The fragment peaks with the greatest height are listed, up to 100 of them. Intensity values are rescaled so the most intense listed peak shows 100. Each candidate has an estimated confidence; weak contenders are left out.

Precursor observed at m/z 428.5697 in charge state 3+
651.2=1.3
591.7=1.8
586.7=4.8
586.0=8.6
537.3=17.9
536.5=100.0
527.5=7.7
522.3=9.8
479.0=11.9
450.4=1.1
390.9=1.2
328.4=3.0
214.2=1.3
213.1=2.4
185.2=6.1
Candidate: LVTSRSGWALPP, 0.70 / none of these, 0.30
Neutral mass: 1282.687 Da
Peak labels:
y11++ 586.0
a2 185.2
b10++ or y10++ 536.5

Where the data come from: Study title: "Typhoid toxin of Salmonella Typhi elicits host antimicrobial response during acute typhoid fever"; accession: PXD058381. The biological material was derived from Homo sapiens. The sample: material: blood plasma, immunodepleted of 14 abundant proteins. Protein digestion was performed with trypsin. Data were collected with CID fragmentation on LTQ Orbitrap Elite. MS2 resolution: low (0.5 m/z tolerance).